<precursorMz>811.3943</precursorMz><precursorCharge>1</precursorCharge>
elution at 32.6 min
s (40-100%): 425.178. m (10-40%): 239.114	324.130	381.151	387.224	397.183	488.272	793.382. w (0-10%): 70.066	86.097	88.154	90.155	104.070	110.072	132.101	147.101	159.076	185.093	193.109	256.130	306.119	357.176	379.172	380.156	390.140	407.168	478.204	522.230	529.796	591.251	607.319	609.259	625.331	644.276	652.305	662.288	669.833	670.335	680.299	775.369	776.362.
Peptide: GEHTPSAL (confidence 99%)
Modifications: none; Chemical formula: C34H54N10O13; Calculated mass: 810.3872 Da; Error: -0.2 ppm; Taxon: Homo sapiens; Order not shown by the fragments: G1-E2
Annotation: 70.066 imm. P, 86.097 imm. L/I, 110.072 imm. H, 132.101 y1, 159.076 a2, 185.093 int PS, 239.114 int HT, 256.130 int PSA, 324.130 b3, 357.176 int TPSA, 387.224 y4, 397.183 a4, 407.168 b4-H2O, 425.178 b4, 488.272 y5, 522.230 b5, 591.251 b6-H2O, 607.319 y6-H2O, 609.259 b6, 625.331 y6, 652.305 a7, 662.288 b7-H2O, 680.299 b7, 793.382 p-H2O

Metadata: The origin of the sample is Homo sapiens. The sample: strain: HMy2.C1R transfected with HLA-B*40:02; material: B lymphoblastoid cells; extract: HLA class I-bound peptides (W6/32 immunoaffinity, acid elution). Keep in mind that nobody digested this sample with a protease before measuring it. Tandem mass spectra were obtained on Q Exactive by means of HCD fragmentation.